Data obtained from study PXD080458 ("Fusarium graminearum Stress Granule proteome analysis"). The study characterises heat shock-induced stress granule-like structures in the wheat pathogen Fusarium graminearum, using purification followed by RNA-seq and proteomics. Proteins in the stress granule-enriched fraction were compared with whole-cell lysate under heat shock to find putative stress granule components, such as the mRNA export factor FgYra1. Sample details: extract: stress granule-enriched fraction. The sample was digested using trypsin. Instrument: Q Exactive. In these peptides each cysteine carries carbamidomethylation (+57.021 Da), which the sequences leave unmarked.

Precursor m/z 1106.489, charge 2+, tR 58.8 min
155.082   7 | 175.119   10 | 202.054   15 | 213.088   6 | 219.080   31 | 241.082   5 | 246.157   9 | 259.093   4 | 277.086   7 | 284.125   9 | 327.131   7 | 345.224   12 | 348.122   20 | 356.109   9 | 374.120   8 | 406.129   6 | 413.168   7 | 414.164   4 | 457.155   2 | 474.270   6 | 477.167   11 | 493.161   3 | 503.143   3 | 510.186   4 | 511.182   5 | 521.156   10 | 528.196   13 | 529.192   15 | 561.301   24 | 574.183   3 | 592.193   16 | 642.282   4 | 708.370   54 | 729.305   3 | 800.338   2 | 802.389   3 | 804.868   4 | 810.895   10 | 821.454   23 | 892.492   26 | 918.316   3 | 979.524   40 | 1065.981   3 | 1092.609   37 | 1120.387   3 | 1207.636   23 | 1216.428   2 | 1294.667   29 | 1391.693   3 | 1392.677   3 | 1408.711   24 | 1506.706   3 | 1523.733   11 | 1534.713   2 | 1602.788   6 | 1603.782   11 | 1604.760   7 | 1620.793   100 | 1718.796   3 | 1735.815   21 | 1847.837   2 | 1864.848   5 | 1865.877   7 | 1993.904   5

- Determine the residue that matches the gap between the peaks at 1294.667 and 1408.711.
  The spacing of 114.044 matches asparagine (N), whose residue mass is 114.043.

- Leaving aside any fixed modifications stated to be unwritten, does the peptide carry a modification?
  Yes. Modification(s): oxidation on M2.

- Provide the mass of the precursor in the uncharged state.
  2210.963 Da, the result of (m/z minus 1.00728) times 2.

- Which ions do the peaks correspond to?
  155.082: b2-CH4SO, 175.119: y1, 213.088: internal-DP, 219.080: b2, 241.082: internal-EE-H2O, 246.157: y2, 259.093: internal-EE, 277.086: internal-M(ox)E, 284.125: b3-CH4SO, 327.131: internal-PDN, 345.224: y3, 348.122: b3, 356.109: internal-EED-H2O, 374.120: internal-EED, 406.129: internal-M(ox)EE, 413.168: b4-CH4SO, 414.164: internal-PDNS, 457.155: internal-EDPD, 474.270: y4, 477.167: b4, 521.156: internal-M(ox)EED, 528.196: b5-CH4SO, 529.192: internal-PDNSD, 561.301: y5, 574.183: b5-H2O, 592.193: b5, 708.370: y6, 802.389: y15-NH3++, 810.895: y15++, 821.454: y7, 892.492: y8, 918.316: b8, 979.524: y9, 1092.609: y10, 1120.387: b10, 1207.636: y11, 1216.428: b11-NH3, 1294.667: y12, 1391.693: y13-NH3, 1408.711: y13, 1506.706: y14-NH3, 1523.733: y14, 1602.788: y15-H2O, 1620.793: y15, 1718.796: y16-NH3, 1735.815: y16, 1847.837: y17-NH3, 1864.848: y17, 1993.904: y18

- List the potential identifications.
  AM(ox)EEDPDNSDLSAIFSEVAR
Estimated confidence: almost certain, 99%
Runners-up: nothing close

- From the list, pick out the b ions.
  b2, b3, b4, b5, b8 and b10.

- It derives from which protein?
  calcium/calmodulin-dependent protein kinase (FUG_LOCUS477335, A0A4E9EI19, Gibberella zeae), residues 319 to 338.